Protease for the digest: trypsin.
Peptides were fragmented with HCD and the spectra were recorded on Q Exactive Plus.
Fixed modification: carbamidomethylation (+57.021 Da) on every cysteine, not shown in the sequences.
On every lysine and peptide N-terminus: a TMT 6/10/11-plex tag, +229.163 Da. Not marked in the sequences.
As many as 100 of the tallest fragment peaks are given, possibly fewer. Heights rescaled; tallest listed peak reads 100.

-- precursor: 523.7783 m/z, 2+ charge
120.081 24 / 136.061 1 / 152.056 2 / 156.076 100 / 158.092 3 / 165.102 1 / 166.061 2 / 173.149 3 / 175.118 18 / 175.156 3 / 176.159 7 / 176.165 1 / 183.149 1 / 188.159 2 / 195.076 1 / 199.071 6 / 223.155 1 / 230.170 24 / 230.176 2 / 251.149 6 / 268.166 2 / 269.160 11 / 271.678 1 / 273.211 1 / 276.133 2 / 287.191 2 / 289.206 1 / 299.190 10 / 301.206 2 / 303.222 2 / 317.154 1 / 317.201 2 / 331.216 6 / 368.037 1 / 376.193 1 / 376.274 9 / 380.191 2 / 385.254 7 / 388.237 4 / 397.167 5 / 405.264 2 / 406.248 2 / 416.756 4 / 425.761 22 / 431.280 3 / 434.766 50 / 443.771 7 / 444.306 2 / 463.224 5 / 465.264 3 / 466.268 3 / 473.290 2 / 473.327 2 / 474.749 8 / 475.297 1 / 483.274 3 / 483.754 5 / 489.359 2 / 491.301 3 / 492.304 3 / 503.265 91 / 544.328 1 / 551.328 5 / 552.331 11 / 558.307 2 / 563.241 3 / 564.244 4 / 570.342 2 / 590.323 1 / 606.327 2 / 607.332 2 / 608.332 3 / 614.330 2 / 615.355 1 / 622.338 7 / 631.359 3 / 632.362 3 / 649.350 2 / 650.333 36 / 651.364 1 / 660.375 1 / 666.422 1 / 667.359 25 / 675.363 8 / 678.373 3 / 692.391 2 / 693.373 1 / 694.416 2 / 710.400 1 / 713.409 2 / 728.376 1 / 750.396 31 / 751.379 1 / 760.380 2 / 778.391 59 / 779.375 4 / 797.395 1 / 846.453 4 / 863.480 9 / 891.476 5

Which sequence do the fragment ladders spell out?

The precursor appears at m/z 523.7783 with charge 2+; its neutral mass is 1045.542 Da.

b ions read from the N-terminal end; the starting point is a proton (1.007):
b1 331.216: +330.209 = T with the terminal +229.16
b2 388.237: +57.021 = G
b3 503.265: +115.028 = D
b4 650.333: +147.068 = F
b5 778.391: +128.058 = Q
b6 891.476: +113.085 = L/I
Last b ion to whole peptide (MH+, less water): 137.06 = H

The matching peptide is TGDFQLH; 1045.540 Da is its calculated mass. Caveat: nothing in these steps tells L from I.

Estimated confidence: near certain
Ions assigned:
ion	m/z
y1	156.076
b3	503.265
b5	778.391
b4	650.333
a5	750.396
intact tag	230.170
F immonium	120.081
y2	269.160
a6	863.480
a4	622.338
b1	331.216
y2-18	251.149
b6	891.476
b2	388.237
a1	303.222
int FQ	276.133
b5-18	760.380
y3-17	380.191